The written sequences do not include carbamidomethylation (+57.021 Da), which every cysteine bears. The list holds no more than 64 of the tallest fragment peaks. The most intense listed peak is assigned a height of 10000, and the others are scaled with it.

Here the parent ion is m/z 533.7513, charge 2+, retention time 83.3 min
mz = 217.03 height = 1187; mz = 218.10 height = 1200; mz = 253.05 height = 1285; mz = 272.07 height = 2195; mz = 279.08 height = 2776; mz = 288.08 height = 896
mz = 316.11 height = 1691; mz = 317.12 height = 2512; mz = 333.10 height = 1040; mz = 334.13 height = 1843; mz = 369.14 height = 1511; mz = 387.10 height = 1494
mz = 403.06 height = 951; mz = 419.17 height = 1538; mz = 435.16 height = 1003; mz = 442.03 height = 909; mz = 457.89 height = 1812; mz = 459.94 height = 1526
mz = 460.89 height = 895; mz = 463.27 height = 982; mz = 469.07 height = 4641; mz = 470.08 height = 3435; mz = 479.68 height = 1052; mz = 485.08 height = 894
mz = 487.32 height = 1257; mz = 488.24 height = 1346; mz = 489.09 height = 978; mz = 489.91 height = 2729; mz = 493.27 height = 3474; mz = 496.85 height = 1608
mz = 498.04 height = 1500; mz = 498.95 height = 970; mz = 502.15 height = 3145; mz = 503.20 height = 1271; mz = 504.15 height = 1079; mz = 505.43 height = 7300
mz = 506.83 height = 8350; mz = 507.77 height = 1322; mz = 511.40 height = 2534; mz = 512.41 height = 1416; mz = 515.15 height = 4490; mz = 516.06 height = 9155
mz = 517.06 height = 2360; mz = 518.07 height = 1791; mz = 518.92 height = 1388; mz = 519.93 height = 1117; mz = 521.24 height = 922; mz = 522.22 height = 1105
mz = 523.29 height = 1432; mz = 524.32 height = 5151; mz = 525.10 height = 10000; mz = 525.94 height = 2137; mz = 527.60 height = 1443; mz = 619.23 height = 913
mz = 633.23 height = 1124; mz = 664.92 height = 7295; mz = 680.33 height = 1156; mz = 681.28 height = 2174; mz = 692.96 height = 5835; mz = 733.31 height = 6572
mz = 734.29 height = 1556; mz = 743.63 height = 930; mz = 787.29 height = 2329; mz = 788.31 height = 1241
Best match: WM[Oxidation]WQMLR
Confidence: very likely
Could also be: none in contention
Mods: oxidation on M2; Formula: C49H71N13O10S2; Calculated mass: 1065.4888 Da; Matched intensity: 19%; Cleavages seen: 3 of 6; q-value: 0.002; Source protein: D-amino acid dehydrogenase (dadA, P0A6J7); Location: 88-94; Organism: Escherichia coli; Measured neutral mass: 1065.488 Da; Order not fixed by the main ion series: W1-M2, W3-Q4, L6-R7
Fragment matches: 288.08 [y2], 419.17 [y3], 733.31 [y5], 334.13 [b2], 316.11 [b2-H2O], 502.15 [b3-H2O], 525.10 [prec-H2O²⁺], 503.20 [b3-H2O iso1], 734.29 [y5 iso1]

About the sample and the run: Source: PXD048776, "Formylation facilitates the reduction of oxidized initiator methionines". Taxonomy: Escherichia coli. Sample conditions: method: C18 nanoLC, Orbitrap Fusion Lumos, positive mode, DDA CID. The digesting enzyme was trypsin. Ion dissociation was performed by CID. MS2 resolution: low (0.5 m/z tolerance).